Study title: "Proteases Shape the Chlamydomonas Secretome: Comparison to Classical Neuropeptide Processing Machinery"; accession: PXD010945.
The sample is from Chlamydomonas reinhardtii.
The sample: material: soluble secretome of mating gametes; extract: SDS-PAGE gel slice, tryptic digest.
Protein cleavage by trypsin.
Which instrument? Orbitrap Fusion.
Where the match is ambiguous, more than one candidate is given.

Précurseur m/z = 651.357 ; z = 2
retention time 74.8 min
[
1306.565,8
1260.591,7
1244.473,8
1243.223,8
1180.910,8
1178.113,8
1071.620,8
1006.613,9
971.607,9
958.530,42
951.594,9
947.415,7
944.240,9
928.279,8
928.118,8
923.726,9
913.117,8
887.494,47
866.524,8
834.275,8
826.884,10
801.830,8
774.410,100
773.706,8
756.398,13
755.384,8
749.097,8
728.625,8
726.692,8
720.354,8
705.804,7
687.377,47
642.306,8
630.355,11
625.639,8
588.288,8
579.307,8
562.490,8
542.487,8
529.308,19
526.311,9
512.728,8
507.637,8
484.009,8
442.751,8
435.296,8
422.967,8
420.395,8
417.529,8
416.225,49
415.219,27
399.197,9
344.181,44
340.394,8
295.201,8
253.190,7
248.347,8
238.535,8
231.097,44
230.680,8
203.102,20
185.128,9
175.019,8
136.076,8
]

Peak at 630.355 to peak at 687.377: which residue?
Gap 57.022: glycine (G), residue mass 57.021.

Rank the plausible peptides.
TELALSGTLPGSR
Estimated confidence: 99%

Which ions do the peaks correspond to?
185.13 -> int. LA, 203.10 -> a2, 231.10 -> b2, 344.18 -> b3, 399.20 -> y4-NH3, 415.22 -> b4, 416.23 -> y4, 529.31 -> y5, 630.36 -> y6, 687.38 -> y7, 756.40 -> y8-H2O, 774.41 -> y8, 887.49 -> y9, 958.53 -> y10, 1071.62 -> y11

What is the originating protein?
Uncharacterized protein (CHLRE_07g319300v5, A0A2K3DIY0), residues 879 to 891; it is shared, with other genes numbering 1.

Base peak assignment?
The ion observed at m/z 774.410 is y8. It represents the last 8 residues (SGTLPGSR), charge 1+.

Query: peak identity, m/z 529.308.
The signal at m/z 529.308 is annotated y5: the last 5 residues (LPGSR), charge 1+.

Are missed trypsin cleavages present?
Zero missed sites.